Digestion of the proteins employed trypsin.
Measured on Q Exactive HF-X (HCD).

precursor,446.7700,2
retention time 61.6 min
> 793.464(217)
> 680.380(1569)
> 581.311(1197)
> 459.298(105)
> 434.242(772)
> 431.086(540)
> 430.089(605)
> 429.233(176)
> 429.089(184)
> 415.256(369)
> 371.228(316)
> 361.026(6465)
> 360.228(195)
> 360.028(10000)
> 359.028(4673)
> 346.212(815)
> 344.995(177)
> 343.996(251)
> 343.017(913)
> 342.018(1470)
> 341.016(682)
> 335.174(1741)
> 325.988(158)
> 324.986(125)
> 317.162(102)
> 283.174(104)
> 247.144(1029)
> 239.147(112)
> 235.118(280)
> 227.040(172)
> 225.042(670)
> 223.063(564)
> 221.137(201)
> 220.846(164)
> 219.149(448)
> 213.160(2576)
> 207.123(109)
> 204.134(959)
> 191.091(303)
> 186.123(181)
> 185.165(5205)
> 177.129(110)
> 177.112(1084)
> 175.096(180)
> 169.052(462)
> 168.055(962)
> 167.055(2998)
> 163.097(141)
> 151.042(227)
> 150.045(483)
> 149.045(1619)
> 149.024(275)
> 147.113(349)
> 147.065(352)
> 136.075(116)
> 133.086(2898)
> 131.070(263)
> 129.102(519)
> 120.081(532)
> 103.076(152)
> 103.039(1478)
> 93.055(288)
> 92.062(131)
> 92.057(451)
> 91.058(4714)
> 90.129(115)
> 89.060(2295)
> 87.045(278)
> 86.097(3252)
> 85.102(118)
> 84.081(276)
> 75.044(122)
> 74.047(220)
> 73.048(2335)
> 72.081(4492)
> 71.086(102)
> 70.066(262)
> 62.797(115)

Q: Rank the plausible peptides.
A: VLVFVMGK, 99%

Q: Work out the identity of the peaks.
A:
72.081 → imm(V)
84.081 → imm(K-NH3)
86.097 → imm(L/I)
120.081 → imm(F)
129.102 → y1-H2O
147.113 → y1
185.165 → a2
186.123 → y2-H2O
204.134 → y2
213.160 → b2
317.162 → y3-H2O
335.174 → y3
346.212 → int. VFV
360.228 → int. LVF
434.242 → y4
459.298 → b4
581.311 → y5
680.380 → y6
793.464 → y7

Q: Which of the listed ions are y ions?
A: y1, y2, y3, y4, y5, y6 and y7.

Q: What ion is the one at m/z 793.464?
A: The peak at m/z 793.464 belongs to y7, i.e. the last 7 residues (LVFVMGK), charge 1+.